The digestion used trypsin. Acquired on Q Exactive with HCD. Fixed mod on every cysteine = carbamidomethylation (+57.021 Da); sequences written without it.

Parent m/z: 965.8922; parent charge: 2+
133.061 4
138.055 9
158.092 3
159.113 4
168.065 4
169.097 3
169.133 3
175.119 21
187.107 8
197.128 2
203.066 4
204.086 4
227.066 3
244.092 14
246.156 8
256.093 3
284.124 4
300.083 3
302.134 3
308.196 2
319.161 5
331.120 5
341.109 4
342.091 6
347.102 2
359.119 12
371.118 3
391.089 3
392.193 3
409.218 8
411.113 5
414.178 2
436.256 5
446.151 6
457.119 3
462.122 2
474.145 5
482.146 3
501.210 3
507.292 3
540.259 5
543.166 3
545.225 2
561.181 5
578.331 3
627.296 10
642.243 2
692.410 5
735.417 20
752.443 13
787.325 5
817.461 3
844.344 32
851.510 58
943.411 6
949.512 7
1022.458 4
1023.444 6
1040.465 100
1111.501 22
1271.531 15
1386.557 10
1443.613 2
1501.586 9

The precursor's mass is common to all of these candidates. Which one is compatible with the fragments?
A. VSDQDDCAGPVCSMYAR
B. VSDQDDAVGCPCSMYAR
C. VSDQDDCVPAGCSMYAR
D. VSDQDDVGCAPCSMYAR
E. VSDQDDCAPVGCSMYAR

The answer is E, VSDQDDCAPVGCSMYAR. Matched b and y fragment ions: 14 for A, 12 for B, 14 for C, 12 for D and 16 for E.

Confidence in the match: 99%
Interpreted peaks: 175.119 y1+; 246.156 y2+; 409.218 y3+; 540.259 y4+; 627.296 y5+; 787.325 y6+; 844.344 y7+; 943.411 y8+; 1040.465 y9+; 1111.501 y10+; 1271.531 y11+; 1386.557 y12+; 1501.586 y13+; 187.107 b2+; 302.134 b3+; 545.225 b5+; 158.092 y1-NH3+; 392.193 y3-NH3+; 1022.458 y9-H2O+; 1023.444 y9-NH3+; 169.097 b2-H2O+; 284.124 b3-H2O+; 159.113 a2+; 169.133 int PV-CO; 197.128 int PV; 203.066 int SD; 244.092 int DQ; 347.102 int DCA; 359.119 int DQD; 391.089 int DDC; 414.178 int PVGC; 446.151 int SDQD; 474.145 int DQDD; 501.210 int PVGCS